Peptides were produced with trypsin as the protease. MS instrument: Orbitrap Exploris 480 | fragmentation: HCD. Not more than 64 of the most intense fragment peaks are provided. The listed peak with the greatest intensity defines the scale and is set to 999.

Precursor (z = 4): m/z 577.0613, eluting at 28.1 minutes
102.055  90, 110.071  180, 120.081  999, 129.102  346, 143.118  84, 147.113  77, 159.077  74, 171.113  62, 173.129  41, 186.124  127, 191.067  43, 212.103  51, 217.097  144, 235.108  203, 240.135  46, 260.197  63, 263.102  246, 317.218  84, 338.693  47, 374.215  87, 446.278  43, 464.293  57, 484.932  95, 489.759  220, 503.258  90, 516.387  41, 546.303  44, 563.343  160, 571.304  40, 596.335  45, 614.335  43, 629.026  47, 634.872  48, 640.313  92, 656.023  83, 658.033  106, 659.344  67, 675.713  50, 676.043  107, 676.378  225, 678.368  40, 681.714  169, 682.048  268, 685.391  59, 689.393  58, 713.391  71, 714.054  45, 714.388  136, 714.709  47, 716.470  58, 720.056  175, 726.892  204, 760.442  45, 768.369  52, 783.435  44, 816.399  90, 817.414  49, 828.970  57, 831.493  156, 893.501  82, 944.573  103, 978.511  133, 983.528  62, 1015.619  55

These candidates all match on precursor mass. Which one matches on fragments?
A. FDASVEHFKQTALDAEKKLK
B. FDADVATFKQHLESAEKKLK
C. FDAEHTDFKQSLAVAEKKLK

Selected: A, FDASVEHFKQTALDAEKKLK. Matching b and y ions: 15 for A, 8 for B and 8 for C.

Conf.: near certain
Assignments: 147.113 y1; 260.197 y2; 516.387 y4; 716.470 y6; 831.493 y7; 944.573 y8; 1015.619 y9; 760.442 y13²⁺; 828.970 y14²⁺; 893.501 y15²⁺; 629.026 y16³⁺; 658.033 y17³⁺; 681.714 y18³⁺; 720.056 y19³⁺; 263.102 b2; 129.102 y1-H2O; 235.108 a2; 159.077 AS internal; 102.055 Imm-E; 110.071 Imm-H; 120.081 Imm-F; 682.048 y18³⁺ 13C